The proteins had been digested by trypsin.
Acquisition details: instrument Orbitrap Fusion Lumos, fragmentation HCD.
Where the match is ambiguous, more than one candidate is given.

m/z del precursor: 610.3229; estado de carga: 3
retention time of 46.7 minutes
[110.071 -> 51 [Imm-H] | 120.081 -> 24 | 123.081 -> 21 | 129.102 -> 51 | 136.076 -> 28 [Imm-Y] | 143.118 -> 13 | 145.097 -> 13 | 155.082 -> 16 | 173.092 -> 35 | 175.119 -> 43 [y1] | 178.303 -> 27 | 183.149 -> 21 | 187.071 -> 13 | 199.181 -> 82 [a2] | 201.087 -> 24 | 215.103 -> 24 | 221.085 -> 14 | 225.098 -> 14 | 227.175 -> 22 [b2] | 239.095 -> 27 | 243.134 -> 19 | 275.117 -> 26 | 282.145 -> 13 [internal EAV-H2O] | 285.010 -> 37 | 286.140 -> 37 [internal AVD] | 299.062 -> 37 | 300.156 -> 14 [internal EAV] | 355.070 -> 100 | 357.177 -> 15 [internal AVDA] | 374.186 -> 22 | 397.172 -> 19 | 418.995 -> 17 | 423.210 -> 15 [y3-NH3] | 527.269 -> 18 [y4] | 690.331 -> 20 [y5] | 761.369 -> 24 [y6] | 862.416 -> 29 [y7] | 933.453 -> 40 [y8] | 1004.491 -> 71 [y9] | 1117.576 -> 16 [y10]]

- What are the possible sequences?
  IIEAVDAIAATAYSHQR (confidence 0.99)